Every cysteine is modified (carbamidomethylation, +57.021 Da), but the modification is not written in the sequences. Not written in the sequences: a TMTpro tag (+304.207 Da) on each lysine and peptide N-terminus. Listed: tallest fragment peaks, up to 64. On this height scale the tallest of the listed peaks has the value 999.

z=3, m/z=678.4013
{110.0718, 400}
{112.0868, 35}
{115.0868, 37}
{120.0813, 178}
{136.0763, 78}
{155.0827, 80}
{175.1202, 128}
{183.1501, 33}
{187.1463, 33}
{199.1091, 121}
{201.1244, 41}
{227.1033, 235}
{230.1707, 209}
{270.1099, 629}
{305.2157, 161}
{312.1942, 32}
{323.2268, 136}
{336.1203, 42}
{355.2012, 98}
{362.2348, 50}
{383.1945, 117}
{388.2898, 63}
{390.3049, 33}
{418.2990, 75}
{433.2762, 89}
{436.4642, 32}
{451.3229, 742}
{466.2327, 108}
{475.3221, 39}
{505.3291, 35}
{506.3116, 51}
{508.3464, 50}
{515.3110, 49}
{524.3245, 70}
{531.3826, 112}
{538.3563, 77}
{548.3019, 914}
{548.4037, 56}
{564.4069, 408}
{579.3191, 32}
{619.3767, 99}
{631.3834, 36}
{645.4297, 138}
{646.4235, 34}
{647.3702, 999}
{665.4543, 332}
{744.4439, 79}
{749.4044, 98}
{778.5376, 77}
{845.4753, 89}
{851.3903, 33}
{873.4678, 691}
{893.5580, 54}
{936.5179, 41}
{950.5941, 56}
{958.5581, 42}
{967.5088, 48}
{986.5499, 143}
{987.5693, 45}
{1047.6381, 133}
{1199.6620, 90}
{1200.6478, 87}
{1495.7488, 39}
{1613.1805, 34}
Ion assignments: 451.3229 (y1 +K), 564.4069 (y2 +L), 665.4543 (y3 +T), 778.5376 (y4 +L), 893.5580 (y5 +D), 950.5941 (y6 +G), 1047.6381 (y7 +P), 524.3245 (y7++), 362.2348 (b1 +G), 433.2762 (b2 +A), 548.3019 (b3 +D), 647.3702 (b4 +V), 873.4678 (b6 +PE), 986.5499 (b7 +I), 619.3767 (a4), 845.4753 (a6), 958.5581 (a7), 155.0827 (int PG), 199.1091 (int PE-CO), 227.1033 (int PE), 270.1099 (int PGD), 383.1945 (int ADVP), 305.2157 (whole tag)
Likeliest peptide: GADVPEIPGDLTLK - 0.99
Molecular formula: C79[13C]14H155N17[15N]4O28; Calculated monoisotopic mass: 2032.1702 Da; Cleavages seen: 12 of 13; Taxon: Mus musculus; Precursor neutral mass: 2032.182 Da; Stretches of unproven order: P5-E6

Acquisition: Taxon: Mus musculus. Chronic restraint stress was used to model depression in mice, and proteins of the medial prefrontal cortex were compared between stressed and control mice by TMT-labelled quantitative proteomics. Differential proteins were analysed for functional enrichment, pointing to synaptic function, autophagy and Wnt2b/beta-catenin signalling. Sample details: material: medial prefrontal cortex. The proteins were cleaved with trypsin. Run on Orbitrap Fusion Lumos.